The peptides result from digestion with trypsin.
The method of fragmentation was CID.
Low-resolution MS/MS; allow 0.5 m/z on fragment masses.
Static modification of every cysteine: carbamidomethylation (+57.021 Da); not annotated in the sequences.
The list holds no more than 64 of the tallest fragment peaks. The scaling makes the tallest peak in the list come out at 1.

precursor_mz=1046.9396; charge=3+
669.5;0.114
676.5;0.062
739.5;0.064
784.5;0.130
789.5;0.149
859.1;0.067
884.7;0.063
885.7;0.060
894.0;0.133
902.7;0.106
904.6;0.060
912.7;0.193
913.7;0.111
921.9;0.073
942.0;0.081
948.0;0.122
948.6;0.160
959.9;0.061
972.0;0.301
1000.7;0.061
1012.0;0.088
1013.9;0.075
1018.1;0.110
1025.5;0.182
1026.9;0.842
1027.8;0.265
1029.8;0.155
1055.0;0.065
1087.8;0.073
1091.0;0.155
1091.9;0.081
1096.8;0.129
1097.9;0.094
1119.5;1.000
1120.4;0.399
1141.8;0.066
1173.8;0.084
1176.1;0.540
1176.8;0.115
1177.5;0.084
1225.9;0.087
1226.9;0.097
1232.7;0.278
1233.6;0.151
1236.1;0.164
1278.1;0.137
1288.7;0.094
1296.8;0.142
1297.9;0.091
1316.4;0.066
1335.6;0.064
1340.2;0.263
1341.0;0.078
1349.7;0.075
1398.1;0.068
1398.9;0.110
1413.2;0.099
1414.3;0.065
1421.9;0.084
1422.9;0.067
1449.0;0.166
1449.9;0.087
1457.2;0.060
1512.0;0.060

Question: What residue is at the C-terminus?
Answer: Lysine (K)

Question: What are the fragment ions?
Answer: y6+ (669.5), y7+ +D (784.5), y9+ +LK (1025.5), y10+ +A (1096.8), y11+ +E (1225.9), y12+ +A (1296.8), y19++ (1026.9), y20++ +K (1091.0), y21++ +G (1119.5), y22++ +L (1176.1), y23++ +L (1232.7), y27+++ (972.0), b6+ (676.5), b7+ +L (789.5), b8+ +L (902.7), b10+ +GK (1087.8), b13+ +PIT (1398.9), b8-H2O+ (884.7), b23-H2O++ (1226.9), y8+ or y17-H2O++ (912.7), y10+ isotope (1097.9)

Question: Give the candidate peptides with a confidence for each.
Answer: LLAYSQLLGKPITTELTAEALKDIIQAPK
ID confidence: 99%

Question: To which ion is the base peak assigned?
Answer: Identity of m/z 1119.5: y21++ - the last 21 residues (GKPITTELTAEALKDIIQAPK), charge 2+.